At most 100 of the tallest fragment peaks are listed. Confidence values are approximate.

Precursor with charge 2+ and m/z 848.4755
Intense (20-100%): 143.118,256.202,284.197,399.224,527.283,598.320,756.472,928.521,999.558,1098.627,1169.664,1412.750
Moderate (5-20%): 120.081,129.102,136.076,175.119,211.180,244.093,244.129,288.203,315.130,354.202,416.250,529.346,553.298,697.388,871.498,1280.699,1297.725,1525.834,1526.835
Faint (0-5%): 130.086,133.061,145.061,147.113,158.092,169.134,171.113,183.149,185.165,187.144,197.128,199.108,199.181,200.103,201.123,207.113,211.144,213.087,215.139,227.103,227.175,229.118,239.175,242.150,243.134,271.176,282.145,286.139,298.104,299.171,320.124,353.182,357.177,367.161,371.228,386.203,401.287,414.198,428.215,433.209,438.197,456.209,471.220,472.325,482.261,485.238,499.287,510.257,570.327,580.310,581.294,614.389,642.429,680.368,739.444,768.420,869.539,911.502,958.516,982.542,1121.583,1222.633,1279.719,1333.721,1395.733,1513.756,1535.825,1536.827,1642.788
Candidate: [+57.0215]-LLDQAVAGDNIGALLR [favoured, 75%]
Ion assignments: 143.118 [a1] | 158.092 [y1-NH3] | 171.113 [b1] | 175.119 [y1] | 199.181 [LL-CO internal] | 200.103 [QA internal] | 201.123 [LD-CO internal] | 227.175 [LL internal] | 229.118 [LD internal] | 242.150 [AVA internal] | 244.093 [DQ internal] | 256.202 [a2] | 271.176 [y2-NH3] | 284.197 [b2] | 288.203 [y2] | 299.171 [QAV internal] | 315.130 [DQA internal] | 357.177 [LDQ internal] | 371.228 [a3] | 399.224 [b3] | 401.287 [y3] | 414.198 [DQAV internal] | 428.215 [LDQA internal] | 472.325 [y4] | 499.287 [a4] | 510.257 [b4-NH3] | 527.283 [b4] | 529.346 [y5] | 570.327 [a5] | 580.310 [b5-H2O] | 581.294 [b5-NH3] | 598.320 [b5] | 642.429 [y6] | 680.368 [b6-NH3] | 697.388 [b6] | 739.444 [y7-NH3] | 756.472 [y7] | 768.420 [b7] | 871.498 [y8] | 911.502 [y9-NH3] | 928.521 [y9] | 999.558 [y10] | 1098.627 [y11] | 1169.664 [y12] | 1279.719 [y13-H2O] | 1280.699 [y13-NH3] | 1297.725 [y13] | 1395.733 [y14-NH3] | 1412.750 [y14] | 1525.834 [y15] | 1526.835 [y15 M+1]

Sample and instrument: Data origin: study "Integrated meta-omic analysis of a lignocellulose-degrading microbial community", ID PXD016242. Conditions of this sample: organism: SEM1b microbial consortium (Ruminiclostridium thermocellum, Coprothermobacter proteolyticus, Methanothermobacter thermautotrophicus and others); material: cells from culture; medium: spruce cellulose medium; time: 23 h. enzyme=trypsin. Setup: Q Exactive, HCD.